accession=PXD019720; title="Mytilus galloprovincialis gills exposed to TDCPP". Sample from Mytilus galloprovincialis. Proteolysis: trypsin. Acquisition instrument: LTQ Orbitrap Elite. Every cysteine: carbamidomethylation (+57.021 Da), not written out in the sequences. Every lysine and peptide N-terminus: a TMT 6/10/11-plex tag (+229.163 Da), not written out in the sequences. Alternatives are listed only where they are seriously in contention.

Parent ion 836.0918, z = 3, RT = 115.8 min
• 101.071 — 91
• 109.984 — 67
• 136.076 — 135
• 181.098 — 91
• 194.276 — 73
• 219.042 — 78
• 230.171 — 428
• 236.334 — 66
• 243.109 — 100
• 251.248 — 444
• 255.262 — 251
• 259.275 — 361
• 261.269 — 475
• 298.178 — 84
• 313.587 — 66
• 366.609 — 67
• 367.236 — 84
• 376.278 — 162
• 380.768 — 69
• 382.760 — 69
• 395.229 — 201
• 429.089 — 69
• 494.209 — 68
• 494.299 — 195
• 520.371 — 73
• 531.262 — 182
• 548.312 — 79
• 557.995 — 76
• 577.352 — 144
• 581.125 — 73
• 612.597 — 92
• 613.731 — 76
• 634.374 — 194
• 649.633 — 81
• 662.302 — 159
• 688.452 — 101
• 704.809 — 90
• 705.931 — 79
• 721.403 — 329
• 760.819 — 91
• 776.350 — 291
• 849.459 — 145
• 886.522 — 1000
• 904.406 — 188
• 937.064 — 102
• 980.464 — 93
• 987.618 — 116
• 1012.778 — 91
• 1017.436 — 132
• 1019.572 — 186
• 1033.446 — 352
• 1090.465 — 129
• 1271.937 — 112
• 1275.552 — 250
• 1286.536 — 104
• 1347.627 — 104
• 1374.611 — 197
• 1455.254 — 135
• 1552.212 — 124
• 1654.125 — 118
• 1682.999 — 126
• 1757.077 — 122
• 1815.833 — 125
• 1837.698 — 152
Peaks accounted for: 230.171 cleaved tag | 1033.446 b7 | 721.403 y5 | 776.350 b5 | 1275.552 b10 | 1374.611 b11 | 634.374 y4 | 904.406 b6 | 1019.572 y8 | 531.262 b3 | 376.278 y1 | 662.302 b4 | 849.459 y6 | 577.352 y3 | 1090.465 b8 | 243.109 internal-GQG | 101.071 imm(Q)
Suggested sequence: ADDMNQEGQGVIGLQSGSNK
Probability correct: 99%
Could also be: none close
Elemental formula: C97[13C]8H174N28[15N]2O38S
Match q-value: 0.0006
Measured neutral mass: 2505.254 Da